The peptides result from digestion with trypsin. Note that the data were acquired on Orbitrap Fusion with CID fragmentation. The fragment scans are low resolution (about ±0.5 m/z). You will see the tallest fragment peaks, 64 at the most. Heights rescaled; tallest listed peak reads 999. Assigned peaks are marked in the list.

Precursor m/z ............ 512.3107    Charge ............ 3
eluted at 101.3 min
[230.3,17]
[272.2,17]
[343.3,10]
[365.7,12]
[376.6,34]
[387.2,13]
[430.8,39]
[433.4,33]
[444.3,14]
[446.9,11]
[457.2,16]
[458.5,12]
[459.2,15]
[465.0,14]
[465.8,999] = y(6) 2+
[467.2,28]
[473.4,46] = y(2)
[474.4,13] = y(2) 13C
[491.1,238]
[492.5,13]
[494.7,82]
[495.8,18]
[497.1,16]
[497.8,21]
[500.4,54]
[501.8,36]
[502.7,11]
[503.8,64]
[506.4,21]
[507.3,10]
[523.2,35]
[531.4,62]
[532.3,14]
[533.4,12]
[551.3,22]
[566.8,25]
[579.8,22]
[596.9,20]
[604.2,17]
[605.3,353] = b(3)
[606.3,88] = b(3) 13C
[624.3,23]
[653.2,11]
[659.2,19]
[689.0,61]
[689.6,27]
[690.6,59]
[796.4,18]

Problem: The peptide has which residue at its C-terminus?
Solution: Lysine (K).

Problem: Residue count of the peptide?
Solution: 9 residues in total.

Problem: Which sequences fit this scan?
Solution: [TMT6plex]-LFDIGMRPK[TMT6plex]
Assignment confidence: 0.95

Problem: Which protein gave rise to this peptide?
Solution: Phospholipase B-like (PAPYR_2975, A0ABQ8UNI6), residues 352 to 360.

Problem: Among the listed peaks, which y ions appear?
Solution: y2 and y6.

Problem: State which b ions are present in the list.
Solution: b3.